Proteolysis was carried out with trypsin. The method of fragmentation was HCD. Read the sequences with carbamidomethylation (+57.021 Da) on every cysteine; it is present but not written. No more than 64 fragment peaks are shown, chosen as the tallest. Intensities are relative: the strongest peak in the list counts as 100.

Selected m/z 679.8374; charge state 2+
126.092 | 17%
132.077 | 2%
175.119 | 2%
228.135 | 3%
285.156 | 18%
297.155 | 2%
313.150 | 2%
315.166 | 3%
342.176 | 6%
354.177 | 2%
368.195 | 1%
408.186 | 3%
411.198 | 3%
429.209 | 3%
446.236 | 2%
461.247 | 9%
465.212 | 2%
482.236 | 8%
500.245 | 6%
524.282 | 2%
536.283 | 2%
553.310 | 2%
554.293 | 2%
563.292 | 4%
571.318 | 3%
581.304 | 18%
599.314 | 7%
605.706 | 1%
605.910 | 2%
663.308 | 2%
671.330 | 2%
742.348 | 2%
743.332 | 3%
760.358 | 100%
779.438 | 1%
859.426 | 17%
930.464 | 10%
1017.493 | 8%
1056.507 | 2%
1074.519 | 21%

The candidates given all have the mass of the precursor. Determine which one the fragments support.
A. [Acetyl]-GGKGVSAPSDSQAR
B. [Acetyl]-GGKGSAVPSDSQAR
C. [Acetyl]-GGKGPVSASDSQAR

The answer is B. Matched b and y ion counts: 9 for A, 13 for B and 8 for C.

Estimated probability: 0.99
Peak annotations: 175.119 is y1, 285.156 is b3, 315.166 is int. GSAV, 342.176 is b4, 411.198 is b5-H2O, 429.209 is b5, 461.247 is y4, 482.236 is b6-H2O, 500.245 is b6, 571.318 is a7, 581.304 is b7-H2O, 599.314 is b7, 663.308 is y6, 742.348 is y7-H2O, 743.332 is y7-NH3, 760.358 is y7, 859.426 is y8, 930.464 is y9, 1017.493 is y10, 1056.507 is y11-H2O, 1074.519 is y11